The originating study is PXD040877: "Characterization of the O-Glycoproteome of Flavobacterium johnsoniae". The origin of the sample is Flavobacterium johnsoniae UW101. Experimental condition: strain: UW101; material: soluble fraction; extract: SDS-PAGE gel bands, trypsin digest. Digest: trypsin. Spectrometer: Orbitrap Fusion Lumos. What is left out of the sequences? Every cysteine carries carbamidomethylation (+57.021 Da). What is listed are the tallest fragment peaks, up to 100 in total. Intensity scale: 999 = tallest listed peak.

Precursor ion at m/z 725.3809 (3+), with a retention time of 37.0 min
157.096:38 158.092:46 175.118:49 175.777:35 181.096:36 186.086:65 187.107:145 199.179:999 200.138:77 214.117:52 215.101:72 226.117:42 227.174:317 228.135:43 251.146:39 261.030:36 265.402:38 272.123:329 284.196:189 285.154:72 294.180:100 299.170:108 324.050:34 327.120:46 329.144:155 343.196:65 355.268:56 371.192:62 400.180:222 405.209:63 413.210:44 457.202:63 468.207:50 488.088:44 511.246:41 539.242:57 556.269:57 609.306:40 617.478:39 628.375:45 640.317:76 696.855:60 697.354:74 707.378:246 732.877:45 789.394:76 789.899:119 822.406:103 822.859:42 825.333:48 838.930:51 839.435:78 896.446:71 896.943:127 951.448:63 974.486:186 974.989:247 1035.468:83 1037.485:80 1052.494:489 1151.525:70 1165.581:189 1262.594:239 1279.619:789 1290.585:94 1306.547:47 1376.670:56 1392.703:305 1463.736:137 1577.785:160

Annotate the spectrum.
157.096: GV internal | 158.092: NA-CO internal | 186.086: NA internal | 187.107: VD-CO internal | 199.179: a2 | 200.138: IN-CO internal | 214.117: VN internal | 215.101: VD internal | 227.174: b2 | 228.135: IN internal | 272.123: GVD internal | 284.196: b3 | 285.154: VNA internal | 294.180: y2 | 299.170: NAI internal | 329.144: DVN internal | 371.192: GVDV internal | 400.180: DVNA internal | 405.209: y3-NH3 | 413.210: NAIN internal | 640.317: y10++ | 696.855: y11++ | 697.354: y11++ isotope | 707.378: y5 | 789.394: y13++ | 789.899: y13++ isotope | 822.406: y6 | 838.930: y14++ | 839.435: y14++ isotope | 896.446: y15++ | 896.943: y15++ isotope | 951.448: y7 | 974.486: y17++ | 974.989: y17++ isotope | 1035.468: y8-NH3 | 1052.494: y8 | 1165.581: y9 | 1262.594: y10-NH3 | 1279.619: y10 | 1392.703: y11 | 1463.736: y12 | 1577.785: y13

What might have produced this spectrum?
LIGVDVNAINITEDREQFK
Confidence in the match: confident